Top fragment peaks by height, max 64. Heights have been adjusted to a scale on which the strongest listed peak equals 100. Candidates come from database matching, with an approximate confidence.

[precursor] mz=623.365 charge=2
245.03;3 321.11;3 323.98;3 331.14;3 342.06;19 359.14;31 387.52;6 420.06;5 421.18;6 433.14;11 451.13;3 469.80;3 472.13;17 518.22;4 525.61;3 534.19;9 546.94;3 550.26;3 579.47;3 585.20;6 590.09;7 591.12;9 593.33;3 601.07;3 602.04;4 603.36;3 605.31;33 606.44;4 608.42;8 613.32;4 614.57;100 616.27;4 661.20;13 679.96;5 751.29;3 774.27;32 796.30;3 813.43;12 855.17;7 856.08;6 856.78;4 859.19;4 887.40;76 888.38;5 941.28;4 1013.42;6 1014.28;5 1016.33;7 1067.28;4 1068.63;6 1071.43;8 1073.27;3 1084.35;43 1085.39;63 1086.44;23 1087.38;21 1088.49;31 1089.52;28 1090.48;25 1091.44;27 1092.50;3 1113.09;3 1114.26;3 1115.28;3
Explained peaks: {"y2-NH3": 245.03, "y3-NH3": 342.06, "y3": 359.14, "b1": 433.14, "y4": 472.13, "y5": 585.20, "parent-H2O++": 614.57, "b3": 661.20, "b4": 774.27, "y7-NH3": 796.30, "y7": 813.43, "b5": 887.40, "b5 iso1": 888.38, "b7": 1071.43}
Rank 1: (+304.21)-QNNLLPSR (confidence 99%)
Monoisotopic mass: 1244.7162 Da
Matched intensity: 41%
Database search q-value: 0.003
Measured neutral mass: 1244.715 Da
Peptide ends: one end was not made by the enzyme
Stretches of unproven order: P6-S7

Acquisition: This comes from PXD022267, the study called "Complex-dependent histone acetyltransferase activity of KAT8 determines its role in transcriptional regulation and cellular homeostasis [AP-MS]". Sample organism: Homo sapiens. The study examines how the acetyltransferase KAT8 acts within the NSL and MSL complexes in human cells. For this interactome part, FLAG-tagged NSL complex members (KANSL2, KANSL3, KAT8) were immunoprecipitated from THP-1 cells and compared with parental THP-1 cells, four replicates each, multiplexed with TMTpro. Proteolysis was carried out with trypsin. Instrument: Orbitrap Fusion Lumos (fragmentation by CID). Fragment masses are of low resolution, good to about 0.5 m/z.